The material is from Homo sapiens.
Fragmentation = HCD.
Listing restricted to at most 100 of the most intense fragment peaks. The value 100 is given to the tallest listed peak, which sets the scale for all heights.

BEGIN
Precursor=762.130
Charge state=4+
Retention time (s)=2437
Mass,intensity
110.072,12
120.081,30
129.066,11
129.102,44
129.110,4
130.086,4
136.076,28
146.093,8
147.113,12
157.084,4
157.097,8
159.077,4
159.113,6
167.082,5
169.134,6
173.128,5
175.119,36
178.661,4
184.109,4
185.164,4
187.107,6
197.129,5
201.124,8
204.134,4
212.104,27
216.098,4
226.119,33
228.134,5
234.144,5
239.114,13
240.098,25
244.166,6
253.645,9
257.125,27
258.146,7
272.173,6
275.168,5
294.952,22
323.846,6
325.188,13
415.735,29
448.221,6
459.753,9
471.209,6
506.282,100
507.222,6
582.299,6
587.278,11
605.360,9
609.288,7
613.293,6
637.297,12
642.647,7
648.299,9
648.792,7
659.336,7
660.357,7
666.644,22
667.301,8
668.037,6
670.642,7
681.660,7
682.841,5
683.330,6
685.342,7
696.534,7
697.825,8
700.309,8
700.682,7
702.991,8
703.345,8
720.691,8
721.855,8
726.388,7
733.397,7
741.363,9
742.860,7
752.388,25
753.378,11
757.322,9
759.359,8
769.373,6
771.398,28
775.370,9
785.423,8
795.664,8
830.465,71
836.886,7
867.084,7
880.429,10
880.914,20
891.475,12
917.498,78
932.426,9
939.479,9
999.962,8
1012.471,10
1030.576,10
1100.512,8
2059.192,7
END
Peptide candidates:
1. QQPNPGVHYEYVIM(ox)GTNAISPQVPPHR [90%]
PTMs: oxidation on M14
Chemical formula: C135H205N39O40S
Intensity explained: 53%
Cleavages seen: 8 of 26
Organism: Homo sapiens
Observed mass: 3044.491 Da
Assigned peaks: y1 (175.119); y4 (506.282); y4^2 (253.645); y5 (605.360); y7 (830.465); y7^2 (415.735); y8 (917.498); y9 (1030.576); b2 (257.125); b14^2 (836.886); y17-18^2 (939.479); b2-18 (239.114); b2-17 (240.098); b7-18 (703.345); b11-18^2 (648.299); b11-17^2 (648.792); b12-18^2 (697.825); b18-17^2 (999.962); int(GV-28) (129.102); int(GV) (157.097); int(GT) (159.077); int(VP-28) (169.134); int(IS-28) (173.128); int(PN-28) (184.109); int(VP) (197.129); int(IS) (201.124); int(PN) (212.104); int(TN) (216.098); int(QP) (226.119); int(QV) (228.134); int(PQV) (325.188); imm. H (110.072); imm. Y (136.076)